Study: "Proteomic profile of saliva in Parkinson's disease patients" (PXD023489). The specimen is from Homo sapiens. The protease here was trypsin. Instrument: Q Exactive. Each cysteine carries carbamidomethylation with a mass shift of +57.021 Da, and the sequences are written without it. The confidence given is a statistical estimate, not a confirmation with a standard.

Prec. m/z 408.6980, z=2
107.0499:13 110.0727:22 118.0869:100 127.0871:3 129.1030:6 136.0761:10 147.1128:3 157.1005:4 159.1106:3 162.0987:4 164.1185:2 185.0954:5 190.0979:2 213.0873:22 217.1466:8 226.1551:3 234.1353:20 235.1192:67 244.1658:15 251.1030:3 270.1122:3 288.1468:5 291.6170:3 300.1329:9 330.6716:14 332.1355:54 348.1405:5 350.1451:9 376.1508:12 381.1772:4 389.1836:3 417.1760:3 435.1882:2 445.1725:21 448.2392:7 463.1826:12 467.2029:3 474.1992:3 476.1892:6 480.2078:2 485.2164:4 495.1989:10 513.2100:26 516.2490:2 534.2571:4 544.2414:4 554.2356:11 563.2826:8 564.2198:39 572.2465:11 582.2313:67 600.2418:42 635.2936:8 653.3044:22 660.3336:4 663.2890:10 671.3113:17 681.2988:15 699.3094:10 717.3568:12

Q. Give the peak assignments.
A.
m/z 110.0727: Imm-H
m/z 118.0869: y1
m/z 136.0761: Imm-Y
m/z 213.0873: internal PD
m/z 235.1192: b2
m/z 251.1030: internal YS
m/z 291.6170: b5-H2O^2
m/z 332.1355: b3-H2O
m/z 350.1451: b3
m/z 376.1508: internal PDY
m/z 463.1826: internal PDYS
m/z 485.2164: a4
m/z 495.1989: b4-H2O
m/z 513.2100: b4
m/z 572.2465: a5
m/z 582.2313: b5-H2O
m/z 600.2418: b5
m/z 671.3113: a6
m/z 681.2988: b6-H2O
m/z 699.3094: b6

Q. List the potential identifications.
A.
* HPDYSVV	probable

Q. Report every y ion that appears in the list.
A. y1.